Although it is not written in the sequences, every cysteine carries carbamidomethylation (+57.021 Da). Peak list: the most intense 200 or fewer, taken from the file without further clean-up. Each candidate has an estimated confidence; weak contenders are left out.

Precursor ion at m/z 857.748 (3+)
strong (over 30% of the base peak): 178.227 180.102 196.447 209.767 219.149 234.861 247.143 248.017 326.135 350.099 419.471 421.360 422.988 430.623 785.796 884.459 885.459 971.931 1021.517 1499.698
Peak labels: b2 247.143; y8 884.459; y9 1021.517; a2 219.149; y8 13C 885.459
Putative peptide: VFVGNLSATCSADDLHGLFSTFGR (about even, 60%); another sequence or form (about even, 40%)
Measured neutral mass: 2570.222 Da

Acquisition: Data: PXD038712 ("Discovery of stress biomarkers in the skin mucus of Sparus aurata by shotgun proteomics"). The sample was taken from Sparus aurata. Sample conditions: material: skin mucus; treatment: hypoxia. Protease used: trypsin. Data were collected on Q Exactive.